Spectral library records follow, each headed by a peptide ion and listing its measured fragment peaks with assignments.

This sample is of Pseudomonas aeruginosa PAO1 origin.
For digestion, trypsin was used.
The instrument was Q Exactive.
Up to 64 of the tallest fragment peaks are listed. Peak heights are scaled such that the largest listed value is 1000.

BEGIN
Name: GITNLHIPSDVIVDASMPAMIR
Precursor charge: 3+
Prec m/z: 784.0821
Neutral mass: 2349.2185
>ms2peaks
169.097 : 39 [int(PA)]
175.118 : 141 [y1]
185.164 : 138 [int(VI-28)]
201.123 : 45
210.025 : 38
213.159 : 132 [int(VI)]
215.102 : 84 [int(DV)]
228.134 : 44 [int(NL)]
242.149 : 48
272.171 : 131
288.202 : 40 [y2]
294.170 : 51 [y5^2]
300.138 : 37 [int(MPA)]
313.113 : 38
313.187 : 41
328.186 : 65 [int(DVI)]
331.124 : 42
517.767 : 39
524.775 : 123 [b10^2]
560.310 : 109
565.305 : 64 [b11-18^2]
570.304 : 82 [y5-17]
574.309 : 215 [b11^2]
579.328 : 72
587.332 : 1000 [y5]
630.851 : 60 [b12^2]
636.347 : 131 [b6]
718.372 : 277 [y6]
721.434 : 64 [a7]
736.390 : 39
736.882 : 39
737.899 : 39 [b14^2]
748.901 : 128
749.427 : 647 [b7]
751.424 : 48
805.404 : 608 [y7]
826.443 : 156
863.928 : 55
876.440 : 458 [y8]
902.445 : 40
920.470 : 115
925.515 : 94
937.962 : 41
953.967 : 56
955.985 : 114
964.483 : 48
973.464 : 47 [y9-18]
977.502 : 42
991.466 : 833 [y9]
1011.510 : 59
1020.008 : 62
1034.523 : 88
1038.597 : 94
1039.025 : 39
1039.587 : 58
1048.537 : 314 [b10]
1055.010 : 142
1069.551 : 84
1090.536 : 458 [y10]
1119.608 : 44 [a11]
1137.669 : 83
1147.607 : 700 [b11]
1203.636 : 62
1260.693 : 252 [b12]
END
P(correct): 99%

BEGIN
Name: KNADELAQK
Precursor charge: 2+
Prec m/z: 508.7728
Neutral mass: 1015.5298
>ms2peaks
73.878 : 44
84.081 : 860 [imm. K-17]
101.072 : 60 [imm. Q]
101.108 : 42 [a1]
129.102 : 1000 [y1-18]
130.086 : 52 [y1-17]
147.113 : 215 [y1]
175.119 : 270
258.144 : 67 [y2-17]
272.106 : 68
275.170 : 58 [y2]
346.209 : 78 [y3]
364.197 : 57
372.709 : 180
444.987 : 47
499.253 : 152
499.750 : 210
500.259 : 347 [precursor-17^2]
588.341 : 50 [y5]
671.335 : 53 [b6]
774.396 : 88 [y7]
888.445 : 234 [y8]
END
P(correct): 99%

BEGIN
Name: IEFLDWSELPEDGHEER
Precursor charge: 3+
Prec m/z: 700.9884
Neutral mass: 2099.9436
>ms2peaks
159.091 : 120 [imm. W]
169.133 : 24
173.128 : 22
175.118 : 79 [y1]
178.053 : 26
197.128 : 40
199.180 : 31
201.123 : 36 [int(LD-28)]
210.025 : 44
215.138 : 340 [a2]
217.081 : 75 [int(SE)]
221.091 : 22
229.118 : 28 [int(LD)]
233.164 : 124 [int(FL-28)]
243.133 : 442 [b2]
249.123 : 35
261.159 : 44 [int(FL)]
274.119 : 73 [int(WS)]
277.118 : 30 [y4-17^2]
283.143 : 73
302.113 : 79 [int(DW)]
304.161 : 68 [y2]
311.138 : 49
330.165 : 41 [int(SEL)]
376.186 : 107 [int(FLD)]
385.148 : 46 [int(WSE-18)]
389.145 : 29 [int(DWS)]
390.201 : 131 [b3]
403.160 : 39 [int(WSE)]
415.196 : 26 [y3-18]
433.203 : 32 [y3]
484.705 : 225 [y8^2]
500.175 : 67
505.228 : 28 [int(EFLD)]
518.186 : 35 [int(DWSE)]
541.246 : 54 [y9^2]
603.274 : 24
618.313 : 25 [b5]
627.281 : 162 [y5]
631.273 : 59
649.290 : 34 [y11^2]
742.312 : 113 [y6]
742.826 : 30
744.348 : 23
777.355 : 28
778.344 : 38
799.835 : 38 [y13^2]
819.423 : 23
856.385 : 25 [y14^2]
871.354 : 51 [y7]
884.447 : 60
891.427 : 25 [b7]
950.397 : 25 [y8-18]
951.389 : 29 [y8-17]
968.403 : 1000 [y8]
977.469 : 93
1033.508 : 24
1081.487 : 160 [y9]
1090.552 : 61
1174.624 : 34
1210.531 : 85 [y10]
1297.562 : 146 [y11]
1483.648 : 25 [y12]
1598.663 : 28 [y13]
END
P(correct): 99%

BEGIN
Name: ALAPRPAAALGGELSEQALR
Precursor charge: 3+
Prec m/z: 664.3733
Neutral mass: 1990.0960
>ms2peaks
147.112 : 186
157.097 : 81
157.133 : 217 [a2]
159.091 : 318
175.119 : 302 [y1]
178.053 : 155
183.149 : 155
185.128 : 287 [b2]
210.025 : 315
211.009 : 119
211.144 : 133
212.041 : 71
244.092 : 208 [int(GGE)]
244.165 : 250
249.160 : 528
260.197 : 139
277.155 : 84
288.203 : 137 [y2]
289.953 : 159
292.130 : 160
307.964 : 78
343.233 : 170
391.237 : 150
487.301 : 245 [y4]
515.281 : 292
568.826 : 82
577.830 : 486
601.339 : 72
614.354 : 288
616.342 : 344 [y5]
646.328 : 75
655.355 : 79
655.854 : 83
703.373 : 1000 [y6]
713.358 : 143
716.366 : 75
748.449 : 209 [b8]
761.424 : 265
791.477 : 85
793.383 : 133
793.883 : 284
815.473 : 269
816.457 : 569 [y7]
817.402 : 164
819.484 : 741 [b9]
832.453 : 154
848.903 : 327
857.912 : 86
868.474 : 84 [y17^2]
883.483 : 155
904.001 : 182 [y18^2]
914.476 : 343
916.456 : 148
924.483 : 128
932.570 : 306 [b10]
938.943 : 133
944.519 : 401
945.493 : 79 [y8]
989.587 : 149 [b11]
1002.514 : 216 [y9]
1029.540 : 77
1046.609 : 154 [b12]
1059.543 : 527 [y10]
1175.644 : 402 [b13]
END
P(correct): 99%

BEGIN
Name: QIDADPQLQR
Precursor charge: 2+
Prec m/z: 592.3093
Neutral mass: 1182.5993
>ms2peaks
83.061 : 15
84.045 : 43 [imm. Q-17]
86.097 : 46 [imm. L/I]
88.040 : 16 [imm. D]
101.071 : 43 [a1]
105.066 : 24
110.072 : 23
129.066 : 42
136.076 : 21
159.077 : 23 [int(DA-28)]
169.134 : 23
175.120 : 84 [y1]
178.054 : 19
187.072 : 54 [int(DA)]
196.145 : 161
197.129 : 170
198.070 : 15
209.103 : 16
210.026 : 29
214.156 : 258 [a2]
216.099 : 26
224.140 : 68 [b2-18]
225.099 : 16
225.123 : 86 [b2-17]
226.119 : 42 [int(PQ)]
242.151 : 53 [b2]
249.160 : 19
302.099 : 80 [int(DAD)]
303.179 : 51 [y2]
321.191 : 114 [y5^2]
339.168 : 64 [b3-18]
340.151 : 151 [b3-17]
349.981 : 15
357.177 : 19 [b3]
361.186 : 19
371.204 : 18
383.194 : 31
410.204 : 47 [b4-18]
411.188 : 47 [b4-17]
416.262 : 51 [y3]
525.232 : 173 [b5-18]
526.223 : 31
544.322 : 33 [y4]
574.295 : 15
574.793 : 20
583.303 : 277 [precursor-18^2]
624.352 : 37 [y5-17]
641.375 : 1000 [y5]
749.361 : 17
756.403 : 114 [y6]
771.842 : 13
827.443 : 64 [y7]
886.427 : 14
942.467 : 312 [y8]
END
P(correct): 99%